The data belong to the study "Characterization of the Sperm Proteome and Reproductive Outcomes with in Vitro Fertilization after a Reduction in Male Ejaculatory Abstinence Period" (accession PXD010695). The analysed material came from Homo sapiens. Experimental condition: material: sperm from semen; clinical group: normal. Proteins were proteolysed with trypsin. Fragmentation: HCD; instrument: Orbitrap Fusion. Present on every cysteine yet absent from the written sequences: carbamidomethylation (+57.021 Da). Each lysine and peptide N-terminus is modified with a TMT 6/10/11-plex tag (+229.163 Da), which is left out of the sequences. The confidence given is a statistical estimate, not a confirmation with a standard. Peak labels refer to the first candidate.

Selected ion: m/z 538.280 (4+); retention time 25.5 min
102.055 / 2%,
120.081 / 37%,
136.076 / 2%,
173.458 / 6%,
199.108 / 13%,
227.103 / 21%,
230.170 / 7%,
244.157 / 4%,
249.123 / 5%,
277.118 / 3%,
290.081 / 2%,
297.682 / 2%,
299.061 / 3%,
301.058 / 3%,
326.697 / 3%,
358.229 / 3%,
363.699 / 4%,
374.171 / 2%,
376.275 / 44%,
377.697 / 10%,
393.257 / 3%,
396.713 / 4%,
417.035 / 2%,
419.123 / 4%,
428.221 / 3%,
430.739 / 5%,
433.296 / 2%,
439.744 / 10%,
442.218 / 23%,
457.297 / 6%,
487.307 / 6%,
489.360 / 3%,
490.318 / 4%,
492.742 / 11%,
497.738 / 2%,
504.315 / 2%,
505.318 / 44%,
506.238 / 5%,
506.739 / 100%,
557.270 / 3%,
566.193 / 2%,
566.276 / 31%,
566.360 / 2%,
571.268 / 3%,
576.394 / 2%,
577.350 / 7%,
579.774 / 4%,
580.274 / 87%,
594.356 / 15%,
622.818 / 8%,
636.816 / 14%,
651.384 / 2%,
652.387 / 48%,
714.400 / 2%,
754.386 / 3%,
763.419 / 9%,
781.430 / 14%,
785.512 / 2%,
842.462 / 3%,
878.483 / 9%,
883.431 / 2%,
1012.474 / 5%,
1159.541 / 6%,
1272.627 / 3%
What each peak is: {"y1": 376.275, "y2": 505.318, "y3": 652.387, "y3^2+": 326.697, "y4": 781.430, "y5": 878.483, "y5^2+": 439.744, "b1": 358.229, "b2": 457.297, "b3": 594.356, "b3^2+": 297.682, "b4": 754.386, "b4^2+": 377.697, "b5": 883.431, "b5^2+": 442.218, "b6": 1012.474, "b6^2+": 506.739, "b7": 1159.541, "b7^2+": 580.274, "b8": 1272.627, "b8^2+": 636.816, "y2-H2O": 487.307, "y2-H2O^2+": 244.157, "y4-H2O": 763.419, "y5-H2O^2+": 430.739, "b6-H2O^2+": 497.738, "b7-H2O^2+": 571.268, "a3": 566.360, "internal-PE-CO": 199.108, "internal-PE": 227.103, "internal-EF-CO": 249.123, "internal-EF": 277.118, "internal-CE": 290.081, "internal-PEF": 374.171, "internal-CEE": 419.123, "internal-CEEF": 566.193, "imm(E)": 102.055, "imm(F)": 120.081, "tag ion": 230.170}
Proposed sequence: QVHCEEFIPEFEK 99%
Backbone bonds with an ion: 12 of 12
Source protein: Tubulin--tyrosine ligase-like protein 12 (TTLL12, Q14166)
Position in protein: 525-537
Protein's organism: Homo sapiens
Observed mass: 2149.091 Da